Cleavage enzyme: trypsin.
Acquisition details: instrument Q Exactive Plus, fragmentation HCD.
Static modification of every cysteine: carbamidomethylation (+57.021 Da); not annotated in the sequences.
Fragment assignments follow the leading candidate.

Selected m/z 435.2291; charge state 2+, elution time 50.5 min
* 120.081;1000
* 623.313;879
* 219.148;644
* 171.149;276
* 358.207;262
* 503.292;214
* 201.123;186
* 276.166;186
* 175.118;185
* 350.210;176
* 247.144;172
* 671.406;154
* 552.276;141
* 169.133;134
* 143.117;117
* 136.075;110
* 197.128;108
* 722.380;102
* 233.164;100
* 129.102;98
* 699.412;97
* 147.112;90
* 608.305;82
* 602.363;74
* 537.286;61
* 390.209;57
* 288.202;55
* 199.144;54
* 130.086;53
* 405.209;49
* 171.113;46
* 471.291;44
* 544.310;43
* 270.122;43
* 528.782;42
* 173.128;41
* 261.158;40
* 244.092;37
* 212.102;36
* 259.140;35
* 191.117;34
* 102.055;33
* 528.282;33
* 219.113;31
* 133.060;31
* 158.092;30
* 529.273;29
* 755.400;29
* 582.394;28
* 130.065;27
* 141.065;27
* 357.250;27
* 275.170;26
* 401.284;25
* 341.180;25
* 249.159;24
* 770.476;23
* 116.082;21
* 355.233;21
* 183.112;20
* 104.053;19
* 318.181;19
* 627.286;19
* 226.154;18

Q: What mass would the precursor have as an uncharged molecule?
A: Result 868.444 Da; calc: (m/z − 1.00728) × 2.

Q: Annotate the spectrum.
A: 120.08: immonium F; 623.31: y5+; 219.15: a2+; 276.17: y2+; 175.12: y1+; 247.14: b2+; 552.28: y4+; 143.12: VA-CO internal; 722.38: y6+; 405.21: y3+; 171.11: VA internal; 259.14: y2-NH3+; 191.12: AF-CO internal; 102.06: immonium E; 219.11: AF internal; 158.09: y1-NH3+; 318.18: b3+

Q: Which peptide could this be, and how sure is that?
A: FVAFETR 0.99

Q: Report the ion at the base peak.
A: m/z 120.081 is assigned as immonium F, that is, the immonium ion of phenylalanine.